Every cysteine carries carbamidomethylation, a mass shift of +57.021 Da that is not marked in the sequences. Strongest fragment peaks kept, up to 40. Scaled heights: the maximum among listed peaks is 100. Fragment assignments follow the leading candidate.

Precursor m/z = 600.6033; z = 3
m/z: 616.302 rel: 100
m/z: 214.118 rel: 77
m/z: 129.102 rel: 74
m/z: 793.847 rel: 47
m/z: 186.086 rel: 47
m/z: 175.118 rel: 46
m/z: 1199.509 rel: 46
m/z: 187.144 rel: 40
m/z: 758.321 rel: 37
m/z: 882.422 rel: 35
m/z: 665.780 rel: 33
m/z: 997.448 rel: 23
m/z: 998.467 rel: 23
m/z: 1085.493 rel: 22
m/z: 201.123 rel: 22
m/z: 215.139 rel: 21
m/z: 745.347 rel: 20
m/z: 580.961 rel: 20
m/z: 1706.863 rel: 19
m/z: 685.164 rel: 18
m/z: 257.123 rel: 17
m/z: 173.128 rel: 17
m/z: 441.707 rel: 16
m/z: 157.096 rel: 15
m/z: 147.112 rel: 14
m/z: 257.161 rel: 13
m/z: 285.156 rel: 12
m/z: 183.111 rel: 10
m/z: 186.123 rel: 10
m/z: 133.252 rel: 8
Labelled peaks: y1 = 175.118 | y5 = 616.302 | y6 = 745.347 | y7^2 = 441.707 | y8 = 997.448 | y10 = 1199.509 | y11^2 = 665.780 | y13^2 = 758.321 | y14^2 = 793.847 | b3 = 214.118 | b4 = 285.156 | a3 = 186.123 | a4 = 257.161 | int(GV-CO) = 129.102 | int(GV) = 157.096 | int(GQ) = 186.086 | int(AGQ) = 257.123
Possible identities:
#1 GGVAGQMTTDHEPNTER (confidence 99%)
Mods: none
Molecular formula: C71H114N24O29S
Calculated monoisotopic mass: 1798.7904 Da
Precursor mass error: -1.3 ppm
Intensity explained: 70%
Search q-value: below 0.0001
Protein: protein-serine/threonine phosphatase (LOC100801722, A0A0R0JU00)
Position in protein: 154-170

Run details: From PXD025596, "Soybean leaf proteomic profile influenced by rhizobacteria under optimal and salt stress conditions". Source organism: Glycine max. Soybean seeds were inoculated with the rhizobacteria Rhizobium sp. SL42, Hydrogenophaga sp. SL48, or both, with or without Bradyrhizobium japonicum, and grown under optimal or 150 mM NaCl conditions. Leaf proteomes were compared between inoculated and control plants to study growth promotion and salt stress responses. Digestion: trypsin. Note that the instrument was Q Exactive HF.